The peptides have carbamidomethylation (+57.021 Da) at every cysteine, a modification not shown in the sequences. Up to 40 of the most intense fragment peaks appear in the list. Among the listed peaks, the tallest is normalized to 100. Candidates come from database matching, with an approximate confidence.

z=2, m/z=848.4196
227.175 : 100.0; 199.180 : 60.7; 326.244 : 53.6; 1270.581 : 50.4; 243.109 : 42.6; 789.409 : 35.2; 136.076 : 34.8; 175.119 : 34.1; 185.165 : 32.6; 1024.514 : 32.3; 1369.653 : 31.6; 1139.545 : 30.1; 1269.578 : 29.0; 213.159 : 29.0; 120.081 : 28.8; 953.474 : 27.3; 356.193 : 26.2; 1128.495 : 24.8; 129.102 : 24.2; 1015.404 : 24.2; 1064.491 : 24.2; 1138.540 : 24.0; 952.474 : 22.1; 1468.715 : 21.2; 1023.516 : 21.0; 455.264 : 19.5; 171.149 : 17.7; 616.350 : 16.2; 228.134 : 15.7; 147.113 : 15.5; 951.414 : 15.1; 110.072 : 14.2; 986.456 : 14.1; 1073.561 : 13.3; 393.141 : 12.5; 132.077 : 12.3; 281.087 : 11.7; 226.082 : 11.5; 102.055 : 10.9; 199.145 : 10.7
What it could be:
* VINQILTEM(ox)DGMSTK (toss-up, 50%)
* VINQILTEMDGM(ox)STK (toss-up, 40%)
From protein: Transitional endoplasmic reticulum ATPase (VCP, P55072); Organism: Homo sapiens
Ions assigned (first sequence):
m/z 102.055: imm(E)
m/z 129.102: y1-18
m/z 147.113: y1
m/z 185.165: a2
m/z 213.159: b2
m/z 455.264: b4
m/z 951.414: y9-64
m/z 1015.404: y9
m/z 1064.491: y10-64
m/z 1128.495: y10
m/z 1369.653: y12
Probable second peptide in the scan: IIVVMDAYGSELVER (2+, m/z 847.45): y1 175.119, b2 227.175, b3 326.244, y7 789.409, y8 952.474, y9 1023.516, y10 1138.540, y11 1269.578

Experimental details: The sample analysed here came from Homo sapiens. Recorded for this sample: strain: VCaP; material: prostate cancer cell line. Protein cleavage by trypsin. Instrument: Q Exactive Plus; fragmentation: HCD.